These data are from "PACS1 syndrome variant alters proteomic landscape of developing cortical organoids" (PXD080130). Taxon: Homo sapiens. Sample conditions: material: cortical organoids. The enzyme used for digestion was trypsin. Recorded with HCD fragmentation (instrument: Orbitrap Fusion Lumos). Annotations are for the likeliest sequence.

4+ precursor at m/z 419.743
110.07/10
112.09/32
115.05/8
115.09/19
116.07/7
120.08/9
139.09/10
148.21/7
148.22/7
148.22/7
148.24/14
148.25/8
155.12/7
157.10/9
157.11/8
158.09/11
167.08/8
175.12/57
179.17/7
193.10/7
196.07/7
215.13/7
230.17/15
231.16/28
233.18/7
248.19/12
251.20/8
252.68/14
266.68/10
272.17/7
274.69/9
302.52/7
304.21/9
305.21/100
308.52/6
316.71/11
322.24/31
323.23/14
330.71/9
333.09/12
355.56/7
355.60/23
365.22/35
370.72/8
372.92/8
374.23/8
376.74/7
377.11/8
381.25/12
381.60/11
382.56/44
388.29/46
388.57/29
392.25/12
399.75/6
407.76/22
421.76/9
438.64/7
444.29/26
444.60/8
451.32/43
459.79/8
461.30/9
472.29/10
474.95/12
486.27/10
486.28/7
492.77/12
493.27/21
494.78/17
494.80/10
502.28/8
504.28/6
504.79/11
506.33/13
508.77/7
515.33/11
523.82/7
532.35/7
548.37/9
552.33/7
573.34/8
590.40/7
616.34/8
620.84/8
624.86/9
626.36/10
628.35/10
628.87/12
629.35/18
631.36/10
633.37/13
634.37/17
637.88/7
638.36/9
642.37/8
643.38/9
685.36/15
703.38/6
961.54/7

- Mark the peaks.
  imm R-NH3 at 112.09 | b1 2+ at 231.16 | b2 2+ at 266.68 | y2 2+ at 304.21 | whole tag at 305.21 | b3 2+ at 330.71 | b4-H3PO4 2+ at 365.22 | b5-H3PO4 2+ at 421.76 | y1 at 451.32 | y5-H3PO4 2+ at 459.79 | b6-H3PO4 2+ at 486.28 | y5 2+ at 508.77 | b2-NH3 at 515.33 | y6-H3PO4 2+ at 523.82 | b2 at 532.35 | y2-NH3 at 590.40 | b3-NH3 at 643.38

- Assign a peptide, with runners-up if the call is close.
  [TMTpro]-RAQS[Phospho]IERK[TMTpro]
How sure: 99%

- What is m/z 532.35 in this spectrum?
  Ion b2 is the peak at m/z 532.35: the first 2 residues (RA), charge 1+.

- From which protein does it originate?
  Etoposide-induced protein 2.4 homolog (EI24, O14681), residues 53 to 60.

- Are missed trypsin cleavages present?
  missed=2; after R1 and R7.